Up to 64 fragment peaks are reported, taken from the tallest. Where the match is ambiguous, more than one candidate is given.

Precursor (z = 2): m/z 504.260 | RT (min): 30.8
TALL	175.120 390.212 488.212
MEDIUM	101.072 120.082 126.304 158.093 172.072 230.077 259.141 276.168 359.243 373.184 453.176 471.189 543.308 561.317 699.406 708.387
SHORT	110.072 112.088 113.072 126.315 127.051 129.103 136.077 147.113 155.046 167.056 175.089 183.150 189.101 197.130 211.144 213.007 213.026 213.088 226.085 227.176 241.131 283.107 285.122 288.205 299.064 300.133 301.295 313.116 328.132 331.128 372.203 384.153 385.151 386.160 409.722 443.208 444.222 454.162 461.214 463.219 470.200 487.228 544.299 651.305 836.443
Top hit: GNQFW[+15.9949]AIR (prob. 0.90)
Mods: oxidation on W5
Share of listed intensity explained: 29%
Bond coverage: 6 of 7
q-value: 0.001
From protein: Stromelysin-1 (MMP3, P08254)
Protein's organism: Homo sapiens
Residues whose order the peaks leave open: G1-N2
Identified fragments: imm(Q) (101.072); imm(R-NH3) (112.088); imm(F) (120.082); b2-NH3+ (155.046); y1-NH3+ (158.093); b2+ (172.072); y1+ (175.120); b3-NH3+ (283.107); y2+ (288.205); b3+ (300.133); y3+ (359.243); y4-H2O+ (543.308); y4+ (561.317); y5+ (708.387); y6+ (836.443)

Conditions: The sample comes from Homo sapiens. Sample conditions: material: explant culture medium; clinical group: normal (Collins grade 0-1); treatment: mechanical injury + TNF-alpha/IL-6/sIL-6R; dose: 60% strain impact; 25 ng/mL TNF-alpha + 50 ng/mL IL-6 + 250 ng/mL sIL-6R; time: pooled medium days 3-21; medium: low-glucose phenol red-free DMEM. The digesting enzyme was trypsin. Instrument = Q Exactive HF-X; fragmentation = HCD.